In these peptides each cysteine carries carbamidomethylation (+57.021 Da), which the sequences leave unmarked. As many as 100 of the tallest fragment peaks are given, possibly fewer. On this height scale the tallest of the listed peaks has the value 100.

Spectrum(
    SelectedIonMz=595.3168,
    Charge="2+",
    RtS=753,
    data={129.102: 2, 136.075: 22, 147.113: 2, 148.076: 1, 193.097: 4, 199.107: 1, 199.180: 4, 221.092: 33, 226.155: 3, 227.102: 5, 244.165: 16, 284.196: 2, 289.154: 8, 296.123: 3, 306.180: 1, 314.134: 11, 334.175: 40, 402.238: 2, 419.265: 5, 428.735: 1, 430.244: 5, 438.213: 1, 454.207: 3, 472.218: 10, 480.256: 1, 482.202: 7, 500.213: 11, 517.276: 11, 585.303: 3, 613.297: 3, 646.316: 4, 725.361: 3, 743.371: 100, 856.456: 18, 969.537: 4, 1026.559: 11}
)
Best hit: YGLLPESWPK
Confidence in the match: 99%
Modified residues: none | Chemical formula: C58H84N12O15 | Calculated monoisotopic mass: 1188.6179 Da | Matched intensity: 86% | Order not fixed by the main ion series: none
Peak identities: 147.113 (y1 +K), 244.165 (y2 +P), 430.244 (y3 +W), 517.276 (y4 +S), 646.316 (y5 +E), 743.371 (y6 +P), 856.456 (y7 +L), 428.735 (y7^2), 969.537 (y8 +L), 1026.559 (y9 +G), 221.092 (b2 +YG), 334.175 (b3 +L), 129.102 (y1-18), 226.155 (y2-18), 725.361 (y6-18), 193.097 (a2), 306.180 (a3), 199.107 (int PE-28), 227.102 (int PE), 284.196 (int GLL), 296.123 (int PES-18), 314.134 (int PES), 500.213 (int PESW), 136.075 (imm(Y))

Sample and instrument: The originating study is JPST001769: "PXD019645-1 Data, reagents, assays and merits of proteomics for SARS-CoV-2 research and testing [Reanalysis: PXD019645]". The peptides come from proteins digested with trypsin. Which instrument? Orbitrap Fusion Lumos.